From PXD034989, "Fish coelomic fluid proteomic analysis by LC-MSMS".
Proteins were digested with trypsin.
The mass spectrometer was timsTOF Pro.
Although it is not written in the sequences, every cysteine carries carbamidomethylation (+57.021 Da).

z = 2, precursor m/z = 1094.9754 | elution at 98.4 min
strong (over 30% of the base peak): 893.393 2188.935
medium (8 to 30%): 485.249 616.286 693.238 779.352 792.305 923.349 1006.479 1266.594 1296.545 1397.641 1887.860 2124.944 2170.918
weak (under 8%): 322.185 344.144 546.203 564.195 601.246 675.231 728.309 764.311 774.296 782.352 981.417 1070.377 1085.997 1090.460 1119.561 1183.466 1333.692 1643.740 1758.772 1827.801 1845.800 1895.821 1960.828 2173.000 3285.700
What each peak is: y2 = 322.185, b3 = 344.144, y3 = 485.249, b5 = 546.203, y4 = 616.286, b6-H2O = 675.231, b6 = 693.238, b7-CH4SO = 728.309, a7 = 764.311, b7-H2O = 774.296, y5 = 779.352, b7 = 792.305, y6 = 893.393, b8 = 923.349, y7 = 1006.479, b9 = 1070.377, y8 = 1119.561, b10 = 1183.466, y9 = 1266.594, b11 = 1296.545, y10 = 1397.641, y12 = 1643.740, y13 = 1758.772, y14-H2O = 1827.801, y14 = 1845.800, y15 = 1960.828, p = 2188.935
Peptide: DLDSDM[+15.9949]VMM[+15.9949]LINYMYFR (0.99)
PTMs: oxidation on M6 and oxidation on M9
Mass error: +0.6 ppm
Matched intensity: 81%
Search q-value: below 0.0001
Neutral mass: 2187.936 Da